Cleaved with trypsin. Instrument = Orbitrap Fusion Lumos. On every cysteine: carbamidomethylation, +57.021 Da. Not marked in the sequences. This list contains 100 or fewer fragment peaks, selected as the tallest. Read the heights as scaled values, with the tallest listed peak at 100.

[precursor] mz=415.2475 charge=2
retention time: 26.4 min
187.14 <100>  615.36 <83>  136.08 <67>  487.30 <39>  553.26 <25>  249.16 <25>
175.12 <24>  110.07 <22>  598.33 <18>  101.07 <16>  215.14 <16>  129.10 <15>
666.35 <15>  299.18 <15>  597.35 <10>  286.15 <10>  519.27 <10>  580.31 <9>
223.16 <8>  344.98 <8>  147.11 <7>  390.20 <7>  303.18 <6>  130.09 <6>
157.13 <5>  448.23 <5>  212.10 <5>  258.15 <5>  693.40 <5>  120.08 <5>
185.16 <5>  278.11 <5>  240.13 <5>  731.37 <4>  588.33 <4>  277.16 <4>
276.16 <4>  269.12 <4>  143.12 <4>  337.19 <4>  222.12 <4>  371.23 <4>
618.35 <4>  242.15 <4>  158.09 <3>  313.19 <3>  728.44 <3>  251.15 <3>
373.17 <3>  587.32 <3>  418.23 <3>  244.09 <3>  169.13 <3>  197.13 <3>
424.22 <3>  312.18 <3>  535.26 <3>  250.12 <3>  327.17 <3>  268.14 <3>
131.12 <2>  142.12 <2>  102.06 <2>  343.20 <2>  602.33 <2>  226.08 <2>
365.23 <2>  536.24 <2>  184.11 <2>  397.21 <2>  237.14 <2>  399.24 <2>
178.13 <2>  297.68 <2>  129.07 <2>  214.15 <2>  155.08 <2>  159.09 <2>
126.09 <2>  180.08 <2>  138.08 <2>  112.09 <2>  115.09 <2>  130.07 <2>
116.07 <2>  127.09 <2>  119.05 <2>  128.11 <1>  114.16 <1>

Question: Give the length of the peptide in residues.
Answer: 7 residues in total.

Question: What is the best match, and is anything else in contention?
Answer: TLQAIQR
Match probability: 0.98
Competing matches: none in contention

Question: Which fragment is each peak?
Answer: 175.12: y1, 303.18: y2, 487.30: y4, 615.36: y5, 728.44: y6, 215.14: b2, 343.20: b3, 158.09: y1-NH3, 286.15: y2-NH3, 399.24: y3-NH3, 598.33: y5-NH3, 197.13: b2-H2O, 187.14: a2, 214.15: int. LQ-CO, 242.15: int. LQ, 313.19: int. LQA, 101.07: Q immonium, 112.09: R-NH3 immonium

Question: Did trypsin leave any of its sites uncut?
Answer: There are none.

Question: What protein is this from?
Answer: Alpha-catulin (CTNNAL1, Q9UBT7), residues 64 to 70.

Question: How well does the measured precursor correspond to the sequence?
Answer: The mass error is -1.6 ppm, as the calculated m/z is 415.2482.